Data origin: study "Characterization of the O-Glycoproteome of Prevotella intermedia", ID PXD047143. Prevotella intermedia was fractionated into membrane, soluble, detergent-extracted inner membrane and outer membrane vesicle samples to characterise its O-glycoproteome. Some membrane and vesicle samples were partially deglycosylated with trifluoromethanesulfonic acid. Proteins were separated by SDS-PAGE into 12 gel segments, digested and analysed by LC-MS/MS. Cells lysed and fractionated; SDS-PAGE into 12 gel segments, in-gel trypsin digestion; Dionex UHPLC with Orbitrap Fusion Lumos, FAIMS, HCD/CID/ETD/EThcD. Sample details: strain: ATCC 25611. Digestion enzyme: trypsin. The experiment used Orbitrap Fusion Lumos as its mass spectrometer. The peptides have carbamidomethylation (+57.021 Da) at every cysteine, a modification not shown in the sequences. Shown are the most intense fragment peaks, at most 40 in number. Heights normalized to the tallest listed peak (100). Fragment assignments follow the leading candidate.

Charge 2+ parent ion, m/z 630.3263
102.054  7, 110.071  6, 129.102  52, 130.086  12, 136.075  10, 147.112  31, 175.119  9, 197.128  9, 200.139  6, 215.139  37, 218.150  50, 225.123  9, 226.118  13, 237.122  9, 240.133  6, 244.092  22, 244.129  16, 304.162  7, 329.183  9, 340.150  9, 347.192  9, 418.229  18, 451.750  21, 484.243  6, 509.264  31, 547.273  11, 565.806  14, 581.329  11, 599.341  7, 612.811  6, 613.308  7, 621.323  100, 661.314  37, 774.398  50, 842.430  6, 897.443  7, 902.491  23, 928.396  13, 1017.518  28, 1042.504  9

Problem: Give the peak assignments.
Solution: 147.112 = y1 | 218.150 = y2 | 347.192 = y3 | 418.229 = y4 | 547.273 = y5 | 661.314 = y6 | 774.398 = y7 | 902.491 = y8 | 451.750 = y8++ | 1017.518 = y9 | 509.264 = y9++ | 565.806 = y10++ | 599.341 = b5 | 842.430 = b7 | 1042.504 = b9 | 129.102 = y1-H2O | 130.086 = y1-NH3 | 200.139 = y2-H2O | 329.183 = y3-H2O | 225.123 = b2-H2O | 340.150 = b3-H2O | 581.329 = b5-H2O | 102.054 = a1 | 215.139 = a2 | 621.323 = precursor-H2O++ | 244.092 = NE internal | 244.129 = DK internal

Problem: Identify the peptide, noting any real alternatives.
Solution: ELDKLNEAEAK - 0.99

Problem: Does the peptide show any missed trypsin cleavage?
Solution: n = 1; after K4.

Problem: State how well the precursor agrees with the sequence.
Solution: Theoretical m/z 630.3275; mass error -1.9 ppm.